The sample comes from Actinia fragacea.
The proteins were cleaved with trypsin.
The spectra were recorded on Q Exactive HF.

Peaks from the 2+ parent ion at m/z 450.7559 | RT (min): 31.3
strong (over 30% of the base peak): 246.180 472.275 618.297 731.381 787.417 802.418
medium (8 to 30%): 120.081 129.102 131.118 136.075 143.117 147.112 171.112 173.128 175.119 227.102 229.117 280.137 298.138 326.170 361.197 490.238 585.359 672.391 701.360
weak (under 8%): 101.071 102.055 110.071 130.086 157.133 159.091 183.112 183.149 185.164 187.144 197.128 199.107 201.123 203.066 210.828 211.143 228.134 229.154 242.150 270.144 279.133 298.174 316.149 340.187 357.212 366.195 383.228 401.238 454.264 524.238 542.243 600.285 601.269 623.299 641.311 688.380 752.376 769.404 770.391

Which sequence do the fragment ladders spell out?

A precursor at m/z 450.7559 with charge 2+ means a neutral mass of 899.497 Da.

y series, C-terminal residue first, counted from water plus a proton (19.018):
y(n) 472.275: +453.257 = a stretch that the mass alone does not identify
y(n) 585.359: +113.084 = L/I
y(n) 672.391: +87.032 = S
y(n) 787.417: +115.026 = D
Whole peptide (MH+) minus the last y ion: 113.09 = L/I

b ladder as read from the N-terminus, with a proton (1.007) as the base:
b2 229.117: +228.110 = a gap that may be D + L/I, or E + V, or M + P (this step gives no order)
b3 316.149: +87.032 = S
b(n) 641.311: +325.162 = a stretch that the mass alone does not identify
b(n) 769.404: +128.093 = K
Step from the final b ion to the whole peptide (MH+ - H2O): 113.09 = L/I

Across the two ladders, b 641.311 to the complement of y 472.275: 212.07 = a gap that may be D + P (this step gives no order)

Sequence with mass gaps: LDSL<212.07>KL. Read L as L or I.

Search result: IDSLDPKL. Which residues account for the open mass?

212.07 = DP (calculated 212.080)
Peptide mass: 899.496 Da (calculated).

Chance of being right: 90%
Could also be: IDSLPDKL, 10%
Peak identities, assuming the first: 787.417 -> y7, 472.275 -> y4, 326.170 -> internal-LDP, 672.391 -> y6, 585.359 -> y5, 229.117 -> b2, 298.138 -> b3-H2O, 201.123 -> a2, 316.149 -> b3, 769.404 -> b7, 641.311 -> b6, 623.299 -> b6-H2O, 454.264 -> y4-H2O, 770.391 -> y7-NH3, 752.376 -> b7-NH3